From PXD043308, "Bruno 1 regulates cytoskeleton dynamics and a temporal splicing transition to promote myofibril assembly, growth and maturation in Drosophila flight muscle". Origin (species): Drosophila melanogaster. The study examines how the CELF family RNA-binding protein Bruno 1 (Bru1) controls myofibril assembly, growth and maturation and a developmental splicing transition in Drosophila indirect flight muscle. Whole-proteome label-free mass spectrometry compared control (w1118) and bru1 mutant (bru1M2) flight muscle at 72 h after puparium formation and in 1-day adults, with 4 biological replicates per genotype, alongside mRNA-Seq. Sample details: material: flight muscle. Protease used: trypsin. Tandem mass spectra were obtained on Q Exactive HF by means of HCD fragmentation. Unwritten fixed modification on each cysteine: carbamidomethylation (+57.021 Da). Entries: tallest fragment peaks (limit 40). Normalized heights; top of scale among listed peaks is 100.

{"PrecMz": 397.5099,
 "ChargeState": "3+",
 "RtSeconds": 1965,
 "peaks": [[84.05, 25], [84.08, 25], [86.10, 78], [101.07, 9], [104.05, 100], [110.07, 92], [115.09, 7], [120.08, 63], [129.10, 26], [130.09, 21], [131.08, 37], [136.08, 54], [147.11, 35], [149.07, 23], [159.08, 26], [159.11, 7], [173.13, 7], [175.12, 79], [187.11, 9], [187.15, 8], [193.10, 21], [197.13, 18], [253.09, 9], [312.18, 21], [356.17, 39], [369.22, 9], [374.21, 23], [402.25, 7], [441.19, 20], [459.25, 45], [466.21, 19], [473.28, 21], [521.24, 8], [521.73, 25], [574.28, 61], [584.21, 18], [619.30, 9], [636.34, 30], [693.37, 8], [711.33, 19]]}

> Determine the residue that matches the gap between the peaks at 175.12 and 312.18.
Spacing 137.06 -> histidine (H), residue mass 137.06.

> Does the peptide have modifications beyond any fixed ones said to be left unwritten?
None to report.

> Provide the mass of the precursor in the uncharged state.
Neutral mass = 3 × (m/z − 1.00728) = 1189.508 Da.

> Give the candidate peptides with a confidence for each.
MQGYHDFHR
Reliability: 0.99

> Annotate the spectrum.
84.05,imm(Q-NH3)
101.07,imm(Q)
104.05,imm(M)
110.07,imm(H)
120.08,imm(F)
136.08,imm(Y)
175.12,y1
253.09,internal HD
312.18,y2
356.17,y5²⁺
459.25,y3
466.21,y7²⁺
521.24,y8-H2O²⁺
521.73,y8-NH3²⁺
574.28,y4
711.33,y5

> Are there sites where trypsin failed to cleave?
Missed sites: 0.